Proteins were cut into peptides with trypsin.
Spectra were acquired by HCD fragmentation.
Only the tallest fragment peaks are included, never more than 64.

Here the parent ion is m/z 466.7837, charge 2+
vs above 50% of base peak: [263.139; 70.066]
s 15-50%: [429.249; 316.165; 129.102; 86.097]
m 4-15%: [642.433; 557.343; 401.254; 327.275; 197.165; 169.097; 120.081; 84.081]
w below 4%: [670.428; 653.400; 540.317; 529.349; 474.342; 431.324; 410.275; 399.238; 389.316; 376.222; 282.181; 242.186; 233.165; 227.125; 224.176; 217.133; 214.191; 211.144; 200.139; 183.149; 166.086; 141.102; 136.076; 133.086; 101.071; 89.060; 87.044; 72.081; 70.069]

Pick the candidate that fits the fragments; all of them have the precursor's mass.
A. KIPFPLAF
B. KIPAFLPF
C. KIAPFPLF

B, i.e. KIPAFLPF.

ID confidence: confident, 98%
Annotation: {"immonium P": 70.066, "immonium K-NH3": 84.081, "immonium L/I": 86.097, "immonium F": 120.081, "int. PA-CO": 141.102, "y1": 166.086, "int. PA": 169.097, "int. IP-CO": 183.149, "int. IP": 211.144, "a2": 214.191, "b2-H2O": 224.176, "b2": 242.186, "y2": 263.139, "int. IPA": 282.181, "int. PAF": 316.165, "y3": 376.222, "b4": 410.275, "int. IPAF": 429.249, "a5": 529.349, "b5-NH3": 540.317, "b5": 557.343, "a6": 642.433, "b6-NH3": 653.400, "b6": 670.428}